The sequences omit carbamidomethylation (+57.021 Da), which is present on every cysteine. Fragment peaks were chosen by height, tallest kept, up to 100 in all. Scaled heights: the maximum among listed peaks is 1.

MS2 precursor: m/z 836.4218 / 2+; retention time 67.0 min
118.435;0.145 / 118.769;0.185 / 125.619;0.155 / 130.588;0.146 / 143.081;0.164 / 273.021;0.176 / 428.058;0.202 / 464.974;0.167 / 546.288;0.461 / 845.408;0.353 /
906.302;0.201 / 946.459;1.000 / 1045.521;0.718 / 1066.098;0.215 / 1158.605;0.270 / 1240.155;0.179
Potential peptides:
* AAADGQLVTGQNPGSSAK, 0.90
Mods: none; Monoisotopic mass: 1670.8224 Da; Error: +4.0 ppm; Share of listed intensity explained: 63%; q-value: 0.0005; Protein's organism: Physcomitrium patens
Assignments:
143.081 → b2
546.288 → y6
845.408 → y9
946.459 → y10
1045.521 → y11
1158.605 → y12

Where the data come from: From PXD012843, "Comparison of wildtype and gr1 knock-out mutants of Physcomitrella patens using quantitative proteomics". The sample was taken from Physcomitrium patens. The sample: material: protonema; treatment: low light; mixed genotypes: wild type background (plastid roGFP2 sensor line) and gr1 knockout. Proteolytic enzyme: trypsin. Acquisition details: instrument Q Exactive, fragmentation HCD.